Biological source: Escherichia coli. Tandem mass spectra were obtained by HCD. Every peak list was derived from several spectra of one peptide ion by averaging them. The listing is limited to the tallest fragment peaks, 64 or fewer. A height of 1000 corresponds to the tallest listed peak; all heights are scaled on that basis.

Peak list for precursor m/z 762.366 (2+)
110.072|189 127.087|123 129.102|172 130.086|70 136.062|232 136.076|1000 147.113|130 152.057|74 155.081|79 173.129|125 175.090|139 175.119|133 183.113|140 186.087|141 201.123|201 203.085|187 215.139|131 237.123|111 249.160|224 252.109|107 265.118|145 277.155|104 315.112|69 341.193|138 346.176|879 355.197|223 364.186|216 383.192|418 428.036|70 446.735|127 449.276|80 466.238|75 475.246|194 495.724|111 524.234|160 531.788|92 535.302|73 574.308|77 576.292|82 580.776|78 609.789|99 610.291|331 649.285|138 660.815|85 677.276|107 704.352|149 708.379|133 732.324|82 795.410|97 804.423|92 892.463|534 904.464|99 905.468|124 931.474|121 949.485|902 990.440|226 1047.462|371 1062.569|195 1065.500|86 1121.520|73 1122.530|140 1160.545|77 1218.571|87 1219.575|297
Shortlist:
1) VTYLGPSGS[+79.9663]QIGHK: 80%
2) VTYLGPS[+79.9663]GSQIGHK: 15%
Positional isomers that this scan does not fully resolve.
Peak labels (best match):
147.11 y1
341.19 y3
990.44 y9
495.72 y9^2
1047.46 y10
524.23 y10^2
1160.55 y11
580.78 y11^2
201.12 b2
364.19 b3
129.10 y1-18
130.09 y1-17
708.38 y7-98
795.41 y8-98
892.46 y9-98
446.74 y9-98^2
949.49 y10-98
475.25 y10-98^2
1062.57 y11-98
531.79 y11-98^2
183.11 b2-18
346.18 b3-18
173.13 a2
127.09 GP-28 internal
155.08 GP internal
237.12 TY-28 internal
249.16 YL-28 internal
265.12 TY internal
277.16 YL internal
355.20 LGPS internal
110.07 immonium H
136.08 immonium Y